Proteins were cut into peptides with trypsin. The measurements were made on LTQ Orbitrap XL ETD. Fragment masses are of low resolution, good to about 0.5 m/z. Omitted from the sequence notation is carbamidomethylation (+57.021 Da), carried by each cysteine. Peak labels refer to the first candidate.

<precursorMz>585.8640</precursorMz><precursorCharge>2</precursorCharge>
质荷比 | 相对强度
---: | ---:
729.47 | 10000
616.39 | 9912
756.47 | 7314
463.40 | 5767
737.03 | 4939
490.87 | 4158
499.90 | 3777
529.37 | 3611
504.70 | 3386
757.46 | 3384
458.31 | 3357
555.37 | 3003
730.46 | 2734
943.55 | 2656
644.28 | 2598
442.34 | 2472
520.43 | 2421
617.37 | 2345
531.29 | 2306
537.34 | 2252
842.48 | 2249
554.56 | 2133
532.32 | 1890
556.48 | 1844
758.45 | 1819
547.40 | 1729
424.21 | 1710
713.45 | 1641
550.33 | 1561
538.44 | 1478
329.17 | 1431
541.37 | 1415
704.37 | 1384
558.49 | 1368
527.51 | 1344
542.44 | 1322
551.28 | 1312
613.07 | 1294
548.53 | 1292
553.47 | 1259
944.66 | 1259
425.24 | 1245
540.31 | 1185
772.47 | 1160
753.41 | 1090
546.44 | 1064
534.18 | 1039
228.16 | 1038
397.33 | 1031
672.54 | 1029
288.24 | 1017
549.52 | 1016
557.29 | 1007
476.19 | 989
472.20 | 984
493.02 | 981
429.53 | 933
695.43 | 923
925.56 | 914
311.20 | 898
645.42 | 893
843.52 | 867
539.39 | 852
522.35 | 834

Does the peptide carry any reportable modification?
No, there is none to report.

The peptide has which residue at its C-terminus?
Arginine [R].

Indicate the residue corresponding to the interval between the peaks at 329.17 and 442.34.
The gap is 113.17, which matches leucine or isoleucine (L/I), residue mass 113.08.

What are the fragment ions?
228.16	b2
288.24	y2
311.20	b3-H2O
329.17	b3
424.21	b4-H2O
442.34	b4
458.31	y4
529.37	y5
537.34	b5-H2O
555.37	b5
616.39	y6
617.37	y6 13C
695.43	b7-H2O
713.45	b7
729.47	y7
730.46	y7 13C
753.41	b8-NH3
842.48	y8
843.52	y8 13C
925.56	y9-H2O
943.55	y9
944.66	y9 13C

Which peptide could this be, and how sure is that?
  INTLISAGIIR (prob. 0.99)